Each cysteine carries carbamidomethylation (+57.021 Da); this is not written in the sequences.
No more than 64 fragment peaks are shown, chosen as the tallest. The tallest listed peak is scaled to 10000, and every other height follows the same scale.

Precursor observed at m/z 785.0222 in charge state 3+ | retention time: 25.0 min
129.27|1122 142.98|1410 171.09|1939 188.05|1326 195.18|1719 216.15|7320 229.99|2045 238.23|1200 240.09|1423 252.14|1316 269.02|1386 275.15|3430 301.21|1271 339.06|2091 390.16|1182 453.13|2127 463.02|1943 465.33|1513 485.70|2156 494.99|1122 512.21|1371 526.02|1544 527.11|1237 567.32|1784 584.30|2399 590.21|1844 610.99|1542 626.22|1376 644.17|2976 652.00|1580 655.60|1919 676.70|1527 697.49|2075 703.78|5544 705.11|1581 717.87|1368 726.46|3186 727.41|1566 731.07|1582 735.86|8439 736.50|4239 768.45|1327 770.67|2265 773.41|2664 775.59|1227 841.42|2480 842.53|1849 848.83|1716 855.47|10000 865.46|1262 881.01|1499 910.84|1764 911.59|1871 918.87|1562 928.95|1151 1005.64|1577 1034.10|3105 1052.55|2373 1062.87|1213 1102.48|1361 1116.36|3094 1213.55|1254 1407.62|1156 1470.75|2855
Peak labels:
y2	275.15
y3	390.16
y5	584.30
y7	726.46
y8	841.42
y9^2	494.99
y11	1116.36
y15	1470.75
y15^2	735.86
y18^2	855.47
y20^3	652.00
y21^2	1005.64
y22^2	1034.10
b2	216.15
b7	644.17
y5-NH3	567.32
b7-H2O	626.22
b10-H2O	865.46
a2	188.05
y7 M+1	727.41
Proposed peptides:
* NTAGGDQPAAPGTVGAM[+15.9949]N[+0.9840]AAGHDQK: fairly confident, 95%
Mods: oxidation on M17 and deamidation on N18
Elemental formula: C94H149N31O38S
Theoretical neutral mass: 2352.0401 Da
Matched intensity: 44%
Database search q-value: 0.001
From protein: Exopolysaccharide production protein YjbE (BK022_15175, A0A1S1P7Y3)
Residues: 94-118
Protein's organism: Methylorubrum extorquens

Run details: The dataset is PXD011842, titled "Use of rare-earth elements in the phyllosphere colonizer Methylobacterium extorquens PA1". Organism: Methylorubrum extorquens PA1. Proteolysis was carried out with trypsin. Spectra from Orbitrap Fusion, fragmentation method HCD. Fragment masses are of low resolution, good to about 0.5 m/z.